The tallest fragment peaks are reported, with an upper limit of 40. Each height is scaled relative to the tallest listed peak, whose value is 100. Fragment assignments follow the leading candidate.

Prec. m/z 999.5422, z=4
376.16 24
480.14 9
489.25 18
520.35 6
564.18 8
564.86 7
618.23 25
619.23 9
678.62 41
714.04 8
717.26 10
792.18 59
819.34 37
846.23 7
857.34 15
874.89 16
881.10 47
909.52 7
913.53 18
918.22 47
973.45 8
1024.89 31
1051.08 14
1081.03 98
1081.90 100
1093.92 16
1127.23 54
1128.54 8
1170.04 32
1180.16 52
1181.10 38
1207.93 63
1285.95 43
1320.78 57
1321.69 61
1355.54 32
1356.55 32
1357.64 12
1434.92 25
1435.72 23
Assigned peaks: 376.16 (y1 +K[TMT6plex]); 489.25 (y2 +L); 618.23 (y3 +E); 717.26 (y4 +V); 846.23 (y5 +E); 564.18 (y8²⁺ +PLA); 1355.54 (y10 +PM); 714.04 (y11²⁺ +A); 1081.90 (y18²⁺); 520.35 (b8²⁺); 792.18 (b14²⁺); 1024.89 (b19²⁺); 1081.03 (b20²⁺ +L); 1180.16 (b22²⁺ +PT); 1320.78 (b25²⁺ +PLA); 1434.92 (b27²⁺ +PM); 619.23 (y3 13C); 1356.55 (y10 13C)
Proposed sequence: [TMT6plex]-EAVRPSAVGEGQGDPPGDVLPTPLAPMPLAEVELK[TMT6plex], probability 0.90
Mods: a TMT 6/10/11-plex tag on the N-terminus and a TMT 6/10/11-plex tag on K35 | Elemental formula: C172[13C]8H294N42[15N]2O55S | Share of listed intensity explained: 49% | Protein match: GRIP1-associated protein 1 (Gripap1, Q8VD04) | Organism: Mus musculus | Measured neutral mass: 3994.140 Da | Order not shown by the fragments: E1-V8, G9-D14, P15-G17, D18-V19, P21-T22, P23-L24, P26-M27, P28-A30

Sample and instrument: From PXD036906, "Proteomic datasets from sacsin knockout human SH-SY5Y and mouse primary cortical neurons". Sample: Mus musculus. Digestion: trypsin. Fragmentation method: CID. Fragment m/z values are accurate only to about 0.5.